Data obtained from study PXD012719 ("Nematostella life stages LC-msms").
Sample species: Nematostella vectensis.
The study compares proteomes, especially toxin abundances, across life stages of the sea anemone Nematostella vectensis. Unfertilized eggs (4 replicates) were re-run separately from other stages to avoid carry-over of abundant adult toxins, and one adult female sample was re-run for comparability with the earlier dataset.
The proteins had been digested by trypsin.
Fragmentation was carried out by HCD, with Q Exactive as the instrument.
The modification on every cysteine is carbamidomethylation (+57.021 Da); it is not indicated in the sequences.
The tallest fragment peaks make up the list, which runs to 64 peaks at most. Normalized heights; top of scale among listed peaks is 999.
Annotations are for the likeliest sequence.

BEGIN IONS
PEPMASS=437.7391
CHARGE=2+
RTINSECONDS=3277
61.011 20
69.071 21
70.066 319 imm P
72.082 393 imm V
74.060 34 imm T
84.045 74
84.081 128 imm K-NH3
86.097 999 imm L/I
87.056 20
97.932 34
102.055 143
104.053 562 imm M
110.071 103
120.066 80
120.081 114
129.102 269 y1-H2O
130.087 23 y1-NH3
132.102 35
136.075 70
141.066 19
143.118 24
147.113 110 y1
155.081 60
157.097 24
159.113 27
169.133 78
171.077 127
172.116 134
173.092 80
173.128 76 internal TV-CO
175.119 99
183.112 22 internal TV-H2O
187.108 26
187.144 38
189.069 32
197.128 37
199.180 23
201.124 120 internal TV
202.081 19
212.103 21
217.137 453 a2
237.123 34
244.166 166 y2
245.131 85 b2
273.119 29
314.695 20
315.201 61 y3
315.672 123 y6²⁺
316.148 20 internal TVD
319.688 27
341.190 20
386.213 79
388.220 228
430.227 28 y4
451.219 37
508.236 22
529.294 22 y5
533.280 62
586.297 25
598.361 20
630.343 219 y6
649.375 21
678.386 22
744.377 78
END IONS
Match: MLTVDAPK, secure
Modifications: none | Precursor mass error: +0.8 ppm | Explained intensity: 65% | Bonds covered: 6 of 7 | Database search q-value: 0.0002 | Protein: calcium/calmodulin-dependent protein kinase (NEMVEDRAFT_v1g157808, A7RF52) | Position in protein: 255-262 | Organism: Nematostella vectensis | Residues whose order the peaks leave open: M1-L2